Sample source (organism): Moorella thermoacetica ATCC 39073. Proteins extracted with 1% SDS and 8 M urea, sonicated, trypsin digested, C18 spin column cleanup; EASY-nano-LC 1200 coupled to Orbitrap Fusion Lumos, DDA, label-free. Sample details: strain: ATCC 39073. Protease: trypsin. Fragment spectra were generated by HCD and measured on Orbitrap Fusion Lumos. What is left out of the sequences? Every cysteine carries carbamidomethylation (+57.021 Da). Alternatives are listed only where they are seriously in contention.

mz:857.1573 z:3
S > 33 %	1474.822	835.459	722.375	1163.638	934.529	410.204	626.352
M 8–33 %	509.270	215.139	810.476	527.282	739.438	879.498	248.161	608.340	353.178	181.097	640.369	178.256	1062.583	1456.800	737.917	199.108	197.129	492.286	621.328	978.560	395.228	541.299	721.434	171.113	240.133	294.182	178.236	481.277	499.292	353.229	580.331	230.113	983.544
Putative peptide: EIQGVVLASVVPTLTQVLTEMITK - 99%
Formula: C115H201N27O36S | Precursor error: +2.0 ppm | Explained intensity: 86% | Cleavages seen: 13 of 23 | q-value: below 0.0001 | Source protein: Type III pantothenate kinase (coaX, Q2RM55) | Organism: Moorella thermoacetica | Order not shown by the fragments: E1-V5, S9-V11, P12-L14, M21-I22, T23-K24
Fragment matches: internal-PT-CO = 171.113; internal-PT-H2O = 181.097; internal-VP = 197.129; internal-PT = 199.108; a2 = 215.139; internal-TQ = 230.113; y2 = 248.161; b3-H2O = 353.178; b4-H2O = 410.204; y4 = 492.286; a5 = 499.292; b5-H2O = 509.270; b5 = 527.282; internal-PTLTQ = 541.299; b6-H2O = 608.340; y5 = 621.328; b6 = 626.352; internal-PTLTQV = 640.369; b7-H2O = 721.434; y6 = 722.375; y13^2 = 737.917; b7 = 739.438; b8 = 810.476; y7 = 835.459; b9-H2O = 879.498; y8 = 934.529; b10-H2O = 978.560; y9 = 1062.583; y10 = 1163.638; y13-H2O = 1456.800; y13 = 1474.822